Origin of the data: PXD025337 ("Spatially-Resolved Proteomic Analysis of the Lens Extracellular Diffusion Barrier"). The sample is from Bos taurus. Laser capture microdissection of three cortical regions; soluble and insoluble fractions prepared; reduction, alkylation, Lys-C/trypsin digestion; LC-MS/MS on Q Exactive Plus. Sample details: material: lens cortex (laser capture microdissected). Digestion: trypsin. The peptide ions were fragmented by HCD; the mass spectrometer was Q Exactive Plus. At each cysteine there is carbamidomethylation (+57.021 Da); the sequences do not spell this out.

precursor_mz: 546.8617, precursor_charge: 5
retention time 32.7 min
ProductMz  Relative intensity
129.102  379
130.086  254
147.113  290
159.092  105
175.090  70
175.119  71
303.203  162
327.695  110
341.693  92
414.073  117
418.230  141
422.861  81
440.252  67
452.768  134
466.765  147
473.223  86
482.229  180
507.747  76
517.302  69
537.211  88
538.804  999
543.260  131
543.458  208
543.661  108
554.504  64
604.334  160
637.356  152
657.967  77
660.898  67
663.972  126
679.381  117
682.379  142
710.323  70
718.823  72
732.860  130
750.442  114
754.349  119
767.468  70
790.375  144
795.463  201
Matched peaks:
147.113 y1
303.203 y3
418.230 y4
517.302 y5
604.334 y6
507.747 y10^2
422.861 y12^3
682.379 b5
341.693 b5^2
795.463 b6
466.765 b7^2
732.860 b12^2
790.375 b13^2
663.972 b17^3
129.102 y1-H2O
130.086 y1-NH3
767.468 a6
543.260 prec-H2O^5
543.458 prec-NH3^5
159.092 W immonium
543.661 prec-NH3^5+i
Suggested sequence: LRQFHLHWGSSDDHGSEHSVDGVK (confident)
Mods: none
Elemental formula: C118H172N38O38
Theoretical neutral mass: 2729.2695 Da
Explained intensity: 54%
Bonds covered: 12 of 23
Protein: Carbonic anhydrase 3 (CA3, Q3SZX4)
Position in protein: 90-113
Observed mass: 2729.272 Da